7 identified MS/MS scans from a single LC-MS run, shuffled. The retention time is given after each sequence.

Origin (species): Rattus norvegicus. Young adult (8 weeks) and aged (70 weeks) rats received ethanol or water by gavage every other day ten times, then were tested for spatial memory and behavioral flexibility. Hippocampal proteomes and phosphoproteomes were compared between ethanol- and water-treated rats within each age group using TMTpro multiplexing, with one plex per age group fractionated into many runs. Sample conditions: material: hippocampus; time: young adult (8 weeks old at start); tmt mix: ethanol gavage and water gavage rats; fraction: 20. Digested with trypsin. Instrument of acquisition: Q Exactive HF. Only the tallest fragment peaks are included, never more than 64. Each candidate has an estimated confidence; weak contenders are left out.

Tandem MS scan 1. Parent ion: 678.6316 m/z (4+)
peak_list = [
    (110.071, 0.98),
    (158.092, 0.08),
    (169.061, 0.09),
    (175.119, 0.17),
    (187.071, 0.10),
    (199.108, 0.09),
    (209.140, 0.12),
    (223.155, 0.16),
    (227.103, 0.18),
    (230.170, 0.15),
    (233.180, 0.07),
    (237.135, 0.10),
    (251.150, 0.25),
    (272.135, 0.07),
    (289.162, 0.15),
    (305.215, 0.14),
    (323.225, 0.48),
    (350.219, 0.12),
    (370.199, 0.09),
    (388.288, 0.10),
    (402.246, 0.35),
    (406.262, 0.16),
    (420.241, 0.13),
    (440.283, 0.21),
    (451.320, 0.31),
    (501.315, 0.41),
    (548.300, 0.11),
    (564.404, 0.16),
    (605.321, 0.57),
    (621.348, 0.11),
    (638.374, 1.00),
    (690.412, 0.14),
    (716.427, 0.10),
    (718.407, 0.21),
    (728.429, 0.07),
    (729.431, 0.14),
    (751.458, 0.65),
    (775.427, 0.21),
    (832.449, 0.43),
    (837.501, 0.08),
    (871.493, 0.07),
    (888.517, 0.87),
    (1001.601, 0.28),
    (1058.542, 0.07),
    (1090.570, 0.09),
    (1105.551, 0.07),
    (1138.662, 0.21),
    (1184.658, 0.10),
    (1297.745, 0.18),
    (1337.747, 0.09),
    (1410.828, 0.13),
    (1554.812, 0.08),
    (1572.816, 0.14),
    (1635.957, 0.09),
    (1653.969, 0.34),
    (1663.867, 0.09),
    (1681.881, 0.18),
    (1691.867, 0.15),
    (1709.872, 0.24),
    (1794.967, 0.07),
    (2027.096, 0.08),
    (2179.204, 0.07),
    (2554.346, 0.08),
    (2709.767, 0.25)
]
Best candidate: [TMTpro]-N[Deamidated]QGLGGPEPAK[TMTpro]DTGTDLK[TMTpro], probability 99%
Marked peaks:
* 451.32 = y1
* 564.40 = y2
* 837.50 = y5
* 1653.97 = y10
* 420.24 = b1
* 548.30 = b2
* 605.32 = b3
* 718.41 = b4
* 775.43 = b5
* 832.45 = b6
* 1058.54 = b8
* 1635.96 = y10-H2O
* 690.41 = a4
* 716.43 = PAK[TMTpro]D internal
* 305.22 = intact tag
Eluted at 51.2 min

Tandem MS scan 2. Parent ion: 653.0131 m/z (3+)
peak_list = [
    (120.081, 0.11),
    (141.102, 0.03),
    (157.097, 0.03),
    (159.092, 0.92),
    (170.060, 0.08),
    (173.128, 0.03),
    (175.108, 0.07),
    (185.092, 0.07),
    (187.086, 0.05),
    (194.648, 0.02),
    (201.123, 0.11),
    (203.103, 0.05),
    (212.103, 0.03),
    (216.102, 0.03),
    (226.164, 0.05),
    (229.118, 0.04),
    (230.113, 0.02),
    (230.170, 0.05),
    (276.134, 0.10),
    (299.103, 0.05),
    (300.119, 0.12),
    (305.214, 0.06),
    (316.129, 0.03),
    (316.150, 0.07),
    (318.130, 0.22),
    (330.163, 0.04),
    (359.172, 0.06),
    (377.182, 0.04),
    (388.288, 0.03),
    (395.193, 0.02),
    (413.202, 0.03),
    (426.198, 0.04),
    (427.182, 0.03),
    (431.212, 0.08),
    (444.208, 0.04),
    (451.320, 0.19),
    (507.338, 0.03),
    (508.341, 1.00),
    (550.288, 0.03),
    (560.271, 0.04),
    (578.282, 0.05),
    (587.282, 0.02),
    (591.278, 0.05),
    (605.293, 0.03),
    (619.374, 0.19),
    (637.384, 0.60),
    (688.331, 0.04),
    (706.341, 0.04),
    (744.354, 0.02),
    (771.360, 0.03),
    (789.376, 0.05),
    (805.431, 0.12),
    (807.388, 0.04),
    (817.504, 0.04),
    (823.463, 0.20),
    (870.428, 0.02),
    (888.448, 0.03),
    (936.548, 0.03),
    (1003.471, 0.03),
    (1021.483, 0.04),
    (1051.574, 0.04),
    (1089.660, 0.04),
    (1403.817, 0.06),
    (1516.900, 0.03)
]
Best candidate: TTDIFQTVDLWEGK[TMTpro], probability 99%
Marked peaks:
* 451.32 = y1
* 226.16 = y1++
* 508.34 = y2
* 637.38 = y3
* 823.46 = y4
* 936.55 = y5
* 1051.57 = y6
* 203.10 = b2
* 318.13 = b3
* 431.21 = b4
* 578.28 = b5
* 706.34 = b6
* 807.39 = b7
* 1021.48 = b9
* 619.37 = y3-H2O
* 185.09 = b2-H2O
* 300.12 = b3-H2O
* 413.20 = b4-H2O
* 560.27 = b5-H2O
* 688.33 = b6-H2O
* 789.38 = b7-H2O
* 888.45 = b8-H2O
* 1003.47 = b9-H2O
* 175.11 = a2
* 550.29 = a5
* 173.13 = TV-CO internal
* 201.12 = TV internal
* 212.10 = QT-H2O internal
* 229.12 = DI internal
* 230.11 = QT internal
* 276.13 = FQ internal
* 316.13 = WE internal
* 316.15 = TVD internal
* 359.17 = FQT-H2O internal
* 377.18 = FQT internal
* 444.21 = QTVD internal
* 120.08 = Imm-F
* 159.09 = Imm-W
* 305.21 = intact tag
Eluted at 92.2 min

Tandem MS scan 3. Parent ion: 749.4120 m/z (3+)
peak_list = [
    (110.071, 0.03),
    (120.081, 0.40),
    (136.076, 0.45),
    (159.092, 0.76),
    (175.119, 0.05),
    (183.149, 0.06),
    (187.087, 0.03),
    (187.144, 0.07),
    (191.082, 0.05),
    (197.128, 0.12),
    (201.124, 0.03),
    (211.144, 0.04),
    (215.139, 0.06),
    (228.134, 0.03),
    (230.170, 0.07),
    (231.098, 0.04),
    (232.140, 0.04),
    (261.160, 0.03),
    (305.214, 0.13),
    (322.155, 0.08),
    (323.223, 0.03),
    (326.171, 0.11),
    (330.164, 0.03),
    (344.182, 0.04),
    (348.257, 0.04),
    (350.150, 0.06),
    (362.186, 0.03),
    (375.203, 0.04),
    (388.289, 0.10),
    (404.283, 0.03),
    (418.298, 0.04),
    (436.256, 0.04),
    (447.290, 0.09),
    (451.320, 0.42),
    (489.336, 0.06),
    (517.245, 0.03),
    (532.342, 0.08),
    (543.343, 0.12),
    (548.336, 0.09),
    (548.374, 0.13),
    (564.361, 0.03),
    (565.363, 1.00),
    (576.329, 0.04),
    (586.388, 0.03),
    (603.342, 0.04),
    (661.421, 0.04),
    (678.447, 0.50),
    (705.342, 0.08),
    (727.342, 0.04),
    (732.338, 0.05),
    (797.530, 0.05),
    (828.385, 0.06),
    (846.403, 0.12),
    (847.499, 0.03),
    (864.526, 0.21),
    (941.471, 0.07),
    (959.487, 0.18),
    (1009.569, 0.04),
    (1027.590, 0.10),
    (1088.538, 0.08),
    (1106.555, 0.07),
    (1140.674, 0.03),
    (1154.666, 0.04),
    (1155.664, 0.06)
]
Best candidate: ITEVGTMNLFLYWINK[TMTpro], probability 99%
Marked peaks:
* 451.32 = y1
* 565.36 = y2
* 678.45 = y3
* 864.53 = y4
* 1027.59 = y5
* 1140.67 = y6
* 215.14 = b2
* 344.18 = b3
* 846.40 = b8
* 959.49 = b9
* 1106.56 = b10
* 548.34 = y2-NH3
* 661.42 = y3-NH3
* 847.50 = y4-NH3
* 197.13 = b2-H2O
* 326.17 = b3-H2O
* 828.39 = b8-H2O
* 941.47 = b9-H2O
* 1088.54 = b10-H2O
* 187.14 = a2
* 228.13 = NL internal
* 231.10 = TE internal
* 261.16 = LF internal
* 322.16 = YW-CO internal
* 330.16 = TEV internal
* 350.15 = YW internal
* 375.20 = NLF internal
* 120.08 = Imm-F
* 136.08 = Imm-Y
* 159.09 = Imm-W
* 305.21 = intact tag
Eluted at 104.3 min

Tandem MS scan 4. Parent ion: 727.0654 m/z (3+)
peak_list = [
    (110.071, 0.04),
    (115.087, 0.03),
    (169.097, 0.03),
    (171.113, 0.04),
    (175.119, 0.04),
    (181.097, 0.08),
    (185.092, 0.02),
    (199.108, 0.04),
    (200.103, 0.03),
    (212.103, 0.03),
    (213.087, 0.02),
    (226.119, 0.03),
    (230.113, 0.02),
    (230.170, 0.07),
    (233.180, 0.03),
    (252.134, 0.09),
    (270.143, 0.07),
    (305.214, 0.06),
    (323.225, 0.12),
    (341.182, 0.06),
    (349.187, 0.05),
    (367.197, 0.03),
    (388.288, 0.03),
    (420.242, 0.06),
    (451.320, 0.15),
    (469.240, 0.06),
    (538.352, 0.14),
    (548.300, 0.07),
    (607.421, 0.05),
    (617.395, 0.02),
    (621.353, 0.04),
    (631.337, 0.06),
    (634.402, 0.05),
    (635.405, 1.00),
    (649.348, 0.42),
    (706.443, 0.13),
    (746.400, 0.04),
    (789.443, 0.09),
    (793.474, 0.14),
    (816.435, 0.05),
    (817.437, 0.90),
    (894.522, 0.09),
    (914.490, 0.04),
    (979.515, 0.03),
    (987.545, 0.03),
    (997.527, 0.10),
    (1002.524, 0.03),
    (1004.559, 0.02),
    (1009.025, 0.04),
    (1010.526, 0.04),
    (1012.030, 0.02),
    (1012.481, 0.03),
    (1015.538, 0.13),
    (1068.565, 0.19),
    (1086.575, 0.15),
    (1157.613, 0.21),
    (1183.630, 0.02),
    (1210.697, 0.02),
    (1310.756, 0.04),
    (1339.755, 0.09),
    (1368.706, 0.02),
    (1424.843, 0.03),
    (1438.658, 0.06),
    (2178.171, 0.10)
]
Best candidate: [TMTpro]-N[Deamidated]QTPAPTAAQTSAPSK[TMTpro], probability 99%
Marked peaks:
* 451.32 = y1
* 538.35 = y2
* 635.41 = y3
* 706.44 = y4
* 793.47 = y5
* 894.52 = y6
* 420.24 = b1
* 548.30 = b2
* 649.35 = b3
* 746.40 = b4
* 817.44 = b5
* 914.49 = b6
* 1015.54 = b7
* 1086.58 = b8
* 1157.61 = b9
* 617.40 = y3-H2O
* 631.34 = b3-H2O
* 997.53 = b7-H2O
* 1068.57 = b8-H2O
* 1368.71 = b11-H2O
* 621.35 = a3
* 789.44 = a5
* 987.55 = a7
* 169.10 = PA internal
* 171.11 = TP-CO internal
* 181.10 = TP-H2O internal
* 185.09 = PS internal
* 199.11 = TP internal
* 200.10 = AQ internal
* 212.10 = QT-H2O internal
* 230.11 = QT internal
* 252.13 = TPA-H2O internal
* 270.14 = TPA internal
* 341.18 = APTA internal
* 367.20 = TPAP internal
* 469.24 = PTAAQ internal
* 305.21 = intact tag
Eluted at 39.3 min

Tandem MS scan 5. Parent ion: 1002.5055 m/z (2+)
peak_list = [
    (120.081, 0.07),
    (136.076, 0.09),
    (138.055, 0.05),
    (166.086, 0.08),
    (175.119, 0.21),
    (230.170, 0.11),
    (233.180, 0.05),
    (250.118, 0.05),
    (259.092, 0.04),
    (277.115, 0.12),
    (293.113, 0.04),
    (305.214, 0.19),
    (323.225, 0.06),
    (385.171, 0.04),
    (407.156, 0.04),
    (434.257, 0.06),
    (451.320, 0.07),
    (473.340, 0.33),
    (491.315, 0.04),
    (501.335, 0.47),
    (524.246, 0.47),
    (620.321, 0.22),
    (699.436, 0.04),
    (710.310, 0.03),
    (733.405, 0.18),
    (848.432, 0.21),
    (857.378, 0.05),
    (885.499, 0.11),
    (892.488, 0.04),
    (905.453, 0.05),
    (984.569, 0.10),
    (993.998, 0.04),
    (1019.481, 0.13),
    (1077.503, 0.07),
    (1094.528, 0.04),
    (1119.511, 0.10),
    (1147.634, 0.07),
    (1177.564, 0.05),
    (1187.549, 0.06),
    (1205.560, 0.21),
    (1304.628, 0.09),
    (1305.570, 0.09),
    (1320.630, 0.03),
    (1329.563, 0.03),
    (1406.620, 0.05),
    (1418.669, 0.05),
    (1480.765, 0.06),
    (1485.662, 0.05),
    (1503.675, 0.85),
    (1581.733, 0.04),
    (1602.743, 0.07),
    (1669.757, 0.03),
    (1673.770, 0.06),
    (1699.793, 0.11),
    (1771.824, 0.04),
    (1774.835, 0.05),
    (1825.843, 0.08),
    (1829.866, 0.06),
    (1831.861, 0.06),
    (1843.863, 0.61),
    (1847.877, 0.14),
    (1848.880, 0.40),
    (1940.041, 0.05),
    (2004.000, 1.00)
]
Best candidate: [TMTpro]-PVPTGEVYFADSFDR, probability 99%
Marked peaks:
* 175.12 = y1
* 524.25 = y4
* 710.31 = y6
* 857.38 = y7
* 1119.51 = y9
* 1305.57 = y11
* 1406.62 = y12
* 1503.68 = y13
* 1602.74 = y14
* 501.34 = b2
* 699.44 = b4
* 885.50 = b6
* 984.57 = b7
* 1147.63 = b8
* 1480.77 = b11
* 1485.66 = y13-H2O
* 473.34 = a2
* 994.00 = parent-NH3++
* 2004.00 = parent
* 385.17 = PTGE internal
* 120.08 = Imm-F
* 136.08 = Imm-Y
* 305.21 = intact tag
Eluted at 80.1 min

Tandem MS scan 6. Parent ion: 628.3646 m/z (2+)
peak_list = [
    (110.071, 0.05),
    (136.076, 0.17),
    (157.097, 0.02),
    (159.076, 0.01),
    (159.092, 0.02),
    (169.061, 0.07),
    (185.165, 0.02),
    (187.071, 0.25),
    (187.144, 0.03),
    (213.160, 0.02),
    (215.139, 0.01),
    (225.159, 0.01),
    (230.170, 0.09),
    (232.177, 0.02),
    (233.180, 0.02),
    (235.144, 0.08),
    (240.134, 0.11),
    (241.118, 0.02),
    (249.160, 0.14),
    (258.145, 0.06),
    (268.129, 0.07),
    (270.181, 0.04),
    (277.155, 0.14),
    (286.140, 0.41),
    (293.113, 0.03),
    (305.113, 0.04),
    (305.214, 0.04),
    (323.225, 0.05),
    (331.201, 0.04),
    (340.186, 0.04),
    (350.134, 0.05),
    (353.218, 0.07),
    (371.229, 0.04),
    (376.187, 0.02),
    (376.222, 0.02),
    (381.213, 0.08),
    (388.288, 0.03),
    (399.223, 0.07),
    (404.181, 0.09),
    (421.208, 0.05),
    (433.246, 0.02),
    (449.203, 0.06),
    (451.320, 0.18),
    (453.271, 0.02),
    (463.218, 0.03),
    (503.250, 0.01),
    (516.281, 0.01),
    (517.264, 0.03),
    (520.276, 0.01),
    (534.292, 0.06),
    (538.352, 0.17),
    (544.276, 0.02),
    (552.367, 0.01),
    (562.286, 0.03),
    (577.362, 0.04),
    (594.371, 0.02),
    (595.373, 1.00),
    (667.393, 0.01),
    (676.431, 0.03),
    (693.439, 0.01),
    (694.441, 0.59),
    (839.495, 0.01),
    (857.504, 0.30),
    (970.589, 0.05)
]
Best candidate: EGVLYVGSK[TMTpro], probability 99%
Marked peaks:
* 451.32 = y1
* 538.35 = y2
* 595.37 = y3
* 694.44 = y4
* 857.50 = y5
* 970.59 = y6
* 187.07 = b2
* 286.14 = b3
* 399.22 = b4
* 562.29 = b5
* 577.36 = y3-H2O
* 676.43 = y4-H2O
* 839.50 = y5-H2O
* 169.06 = b2-H2O
* 268.13 = b3-H2O
* 381.21 = b4-H2O
* 544.28 = b5-H2O
* 159.08 = a2
* 258.15 = a3
* 371.23 = a4
* 534.29 = a5
* 157.10 = GV internal
* 185.17 = VL-CO internal
* 213.16 = VL internal
* 249.16 = LY-CO internal
* 270.18 = GVL internal
* 277.16 = LY internal
* 376.22 = VLY internal
* 433.25 = GVLY internal
* 136.08 = Imm-Y
* 305.21 = intact tag
Eluted at 49.3 min

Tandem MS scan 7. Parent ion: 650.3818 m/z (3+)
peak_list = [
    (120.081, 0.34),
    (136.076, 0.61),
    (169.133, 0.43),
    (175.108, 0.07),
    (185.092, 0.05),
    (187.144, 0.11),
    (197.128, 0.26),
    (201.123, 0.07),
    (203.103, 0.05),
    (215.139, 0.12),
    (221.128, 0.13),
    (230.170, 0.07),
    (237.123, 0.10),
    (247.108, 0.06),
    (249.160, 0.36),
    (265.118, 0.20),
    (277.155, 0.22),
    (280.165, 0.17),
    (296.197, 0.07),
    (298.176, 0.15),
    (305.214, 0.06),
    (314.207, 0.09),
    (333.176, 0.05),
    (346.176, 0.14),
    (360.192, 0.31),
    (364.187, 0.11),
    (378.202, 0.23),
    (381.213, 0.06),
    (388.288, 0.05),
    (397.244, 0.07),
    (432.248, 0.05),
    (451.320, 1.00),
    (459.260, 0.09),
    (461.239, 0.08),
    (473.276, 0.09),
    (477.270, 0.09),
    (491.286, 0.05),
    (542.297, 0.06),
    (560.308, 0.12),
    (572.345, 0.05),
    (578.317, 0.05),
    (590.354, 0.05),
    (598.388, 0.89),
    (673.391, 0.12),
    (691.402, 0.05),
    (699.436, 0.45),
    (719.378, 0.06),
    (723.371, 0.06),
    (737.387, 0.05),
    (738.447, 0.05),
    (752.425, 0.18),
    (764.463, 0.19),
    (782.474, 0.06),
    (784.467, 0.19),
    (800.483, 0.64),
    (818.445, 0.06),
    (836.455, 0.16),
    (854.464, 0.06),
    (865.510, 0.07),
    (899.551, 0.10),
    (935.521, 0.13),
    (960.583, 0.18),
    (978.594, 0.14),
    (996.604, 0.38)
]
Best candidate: LYTLVTYVPVTTFK[TMTpro], probability 99%
Marked peaks:
* 451.32 = y1
* 598.39 = y2
* 699.44 = y3
* 800.48 = y4
* 899.55 = y5
* 996.60 = y6
* 277.16 = b2
* 378.20 = b3
* 491.29 = b4
* 590.35 = b5
* 691.40 = b6
* 854.46 = b7
* 782.47 = y4-H2O
* 978.59 = y6-H2O
* 360.19 = b3-H2O
* 473.28 = b4-H2O
* 572.35 = b5-H2O
* 673.39 = b6-H2O
* 836.46 = b7-H2O
* 935.52 = b8-H2O
* 249.16 = a2
* 169.13 = VP-CO internal
* 175.11 = TT-CO internal
* 185.09 = TT-H2O internal
* 187.14 = TL-CO internal
* 197.13 = VP internal
* 201.12 = VT internal
* 203.10 = TT internal
* 215.14 = TL internal
* 237.12 = YT-CO internal
* 247.11 = YT-H2O internal
* 265.12 = YT internal
* 280.17 = PVT-H2O internal
* 296.20 = VPV internal
* 298.18 = PVT internal
* 314.21 = TLV internal
* 346.18 = VTY-H2O internal
* 364.19 = VTY internal
* 397.24 = VPVT internal
* 459.26 = YVPV internal
* 461.24 = TYVP internal
* 477.27 = YTLV internal
* 120.08 = Imm-F
* 136.08 = Imm-Y
* 305.21 = intact tag
Eluted at 91.0 min